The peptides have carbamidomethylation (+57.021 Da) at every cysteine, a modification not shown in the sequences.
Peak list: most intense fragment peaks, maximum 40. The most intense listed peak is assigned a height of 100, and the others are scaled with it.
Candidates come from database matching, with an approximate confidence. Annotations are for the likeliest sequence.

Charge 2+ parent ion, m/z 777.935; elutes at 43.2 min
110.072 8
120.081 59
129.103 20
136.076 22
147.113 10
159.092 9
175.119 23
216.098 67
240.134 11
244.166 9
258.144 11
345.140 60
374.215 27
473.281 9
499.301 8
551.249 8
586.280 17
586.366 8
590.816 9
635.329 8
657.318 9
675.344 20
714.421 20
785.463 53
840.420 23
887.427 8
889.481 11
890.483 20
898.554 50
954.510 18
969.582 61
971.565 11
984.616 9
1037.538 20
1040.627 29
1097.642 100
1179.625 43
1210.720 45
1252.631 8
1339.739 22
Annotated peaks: 175.119 is y1+; 374.215 is y3+; 473.281 is y4+; 586.366 is y5+; 714.421 is y6+; 785.463 is y7+; 898.554 is y8+; 969.582 is y9+; 1040.627 is y10+; 1097.642 is y11+; 1210.720 is y12+; 216.098 is b2+; 345.140 is b3+; 586.280 is b6+; 657.318 is b7+
Peptide candidates:
* SQELGAALAQLVAQR 99%
Molecular formula: C66H115N21O22
Monoisotopic mass: 1553.8526 Da
Organism: Homo sapiens
Neutral mass: 1553.855 Da

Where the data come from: The sample material stems from Homo sapiens. Sample conditions: run type: fraction series; strain: Hep3B; material: cells; health: hepatocellular carcinoma; method: Q Exactive, data-dependent LC-MS/MS; fraction: fraction 16. Fragmentation was done with HCD.